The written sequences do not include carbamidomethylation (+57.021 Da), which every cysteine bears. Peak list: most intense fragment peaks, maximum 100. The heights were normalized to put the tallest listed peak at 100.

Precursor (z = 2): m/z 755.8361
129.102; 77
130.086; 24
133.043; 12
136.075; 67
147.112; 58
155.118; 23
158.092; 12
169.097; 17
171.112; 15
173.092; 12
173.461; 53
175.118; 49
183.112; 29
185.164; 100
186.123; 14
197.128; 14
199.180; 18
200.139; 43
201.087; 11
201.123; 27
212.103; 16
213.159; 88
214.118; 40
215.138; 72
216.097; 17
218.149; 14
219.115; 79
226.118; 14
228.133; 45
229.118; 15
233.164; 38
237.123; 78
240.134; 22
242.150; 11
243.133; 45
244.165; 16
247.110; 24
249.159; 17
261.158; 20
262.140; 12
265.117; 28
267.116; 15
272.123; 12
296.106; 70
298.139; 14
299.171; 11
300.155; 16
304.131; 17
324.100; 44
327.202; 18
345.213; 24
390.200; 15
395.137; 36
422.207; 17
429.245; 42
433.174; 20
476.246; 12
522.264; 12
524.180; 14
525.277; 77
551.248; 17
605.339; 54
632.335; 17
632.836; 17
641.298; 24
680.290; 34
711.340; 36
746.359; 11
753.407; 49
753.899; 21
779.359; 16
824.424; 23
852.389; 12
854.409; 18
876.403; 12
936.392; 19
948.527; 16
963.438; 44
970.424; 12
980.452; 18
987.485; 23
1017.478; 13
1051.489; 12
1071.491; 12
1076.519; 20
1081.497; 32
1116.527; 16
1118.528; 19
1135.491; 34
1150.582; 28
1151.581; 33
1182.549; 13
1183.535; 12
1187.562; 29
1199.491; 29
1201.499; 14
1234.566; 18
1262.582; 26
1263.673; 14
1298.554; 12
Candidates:
* CYAEYLGEPGSHK [very strong]
Formula: C66H95N17O22S
Cleavages seen: 7 of 12
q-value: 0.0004
Order taken from the database: C1-Y2, G7-E8, P9-H12
What each peak is: 147.112 = y1 | 525.277 = y5 | 711.340 = y7 | 824.424 = y8 | 987.485 = y9 | 1116.527 = y10 | 1187.562 = y11 | 324.100 = b2 | 395.137 = b3 | 524.180 = b4 | 129.102 = y1-H2O | 130.086 = y1-NH3 | 133.043 = a1 | 296.106 = a2 | 136.075 = imm Y

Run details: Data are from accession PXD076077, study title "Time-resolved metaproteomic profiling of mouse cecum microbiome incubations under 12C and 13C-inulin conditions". enzyme=trypsin. Fragmentation: HCD; instrument: Orbitrap Fusion.